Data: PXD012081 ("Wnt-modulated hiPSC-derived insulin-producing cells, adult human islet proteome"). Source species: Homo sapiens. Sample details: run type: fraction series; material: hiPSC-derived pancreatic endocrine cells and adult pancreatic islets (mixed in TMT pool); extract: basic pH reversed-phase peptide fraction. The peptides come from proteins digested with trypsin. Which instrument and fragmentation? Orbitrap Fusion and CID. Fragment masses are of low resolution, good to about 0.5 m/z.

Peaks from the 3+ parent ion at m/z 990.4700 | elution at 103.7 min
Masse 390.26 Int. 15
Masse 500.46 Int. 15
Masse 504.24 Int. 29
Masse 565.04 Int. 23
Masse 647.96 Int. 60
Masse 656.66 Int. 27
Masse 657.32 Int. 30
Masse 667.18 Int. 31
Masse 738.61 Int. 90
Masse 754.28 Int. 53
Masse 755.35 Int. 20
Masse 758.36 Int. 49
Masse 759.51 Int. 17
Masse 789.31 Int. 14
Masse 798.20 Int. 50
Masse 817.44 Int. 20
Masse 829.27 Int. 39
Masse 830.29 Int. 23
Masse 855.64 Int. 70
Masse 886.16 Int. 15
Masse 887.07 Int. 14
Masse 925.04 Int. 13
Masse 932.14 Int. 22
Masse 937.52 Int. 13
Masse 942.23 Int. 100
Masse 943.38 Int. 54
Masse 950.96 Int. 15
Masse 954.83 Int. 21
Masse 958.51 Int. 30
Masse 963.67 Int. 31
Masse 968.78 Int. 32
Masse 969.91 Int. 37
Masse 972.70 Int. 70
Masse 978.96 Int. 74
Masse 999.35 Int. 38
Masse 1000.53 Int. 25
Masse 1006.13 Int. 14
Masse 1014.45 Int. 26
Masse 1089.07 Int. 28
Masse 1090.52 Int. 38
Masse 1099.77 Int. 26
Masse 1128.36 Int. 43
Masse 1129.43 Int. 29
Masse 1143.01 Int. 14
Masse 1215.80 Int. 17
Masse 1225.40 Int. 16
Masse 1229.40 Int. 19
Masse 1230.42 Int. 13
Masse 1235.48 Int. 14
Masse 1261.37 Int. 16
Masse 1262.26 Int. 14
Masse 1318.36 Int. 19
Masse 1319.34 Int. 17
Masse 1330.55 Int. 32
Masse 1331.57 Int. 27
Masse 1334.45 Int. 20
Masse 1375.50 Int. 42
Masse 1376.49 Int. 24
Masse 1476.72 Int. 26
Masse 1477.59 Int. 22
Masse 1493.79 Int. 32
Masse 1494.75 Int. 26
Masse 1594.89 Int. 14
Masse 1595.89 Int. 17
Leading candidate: [TMT6plex]-TSGPSVAGLETTYTGGN[Deamidated]GFSTSYNSQR
Conf.: medium
Observed mass: 2968.388 Da
Fragment matches: y8 at 942.23, y14(2+) or b13-H2O(2+) at 738.61, y8+i at 943.38, y6 at 754.28, b14(2+) at 798.20, b6 at 758.36, b10 at 1128.36, y13 at 1375.50, b7 at 829.27, b9 at 999.35, b13 at 1493.79, b12 at 1330.55, y5 at 667.18, y4 at 504.24, b10+i at 1129.43, b12+i at 1331.57, y14 at 1476.72, b13+i at 1494.75, b19(2+) at 1014.45, b9+i at 1000.53, y13+i at 1376.49, b7+i at 830.29, y14+i at 1477.59, b18-H2O(2+) at 932.14, b15-H2O(2+) at 817.44, b25(2+) at 1334.45, y6+i at 755.35, b11 at 1229.40, y12 at 1318.36, y12+i at 1319.34, b6+i at 759.51, y11 at 1261.37, y3 or a2 at 390.26, y11+i at 1262.26, b14 at 1594.89, b22-H2O(2+) at 1143.01, b11+i at 1230.42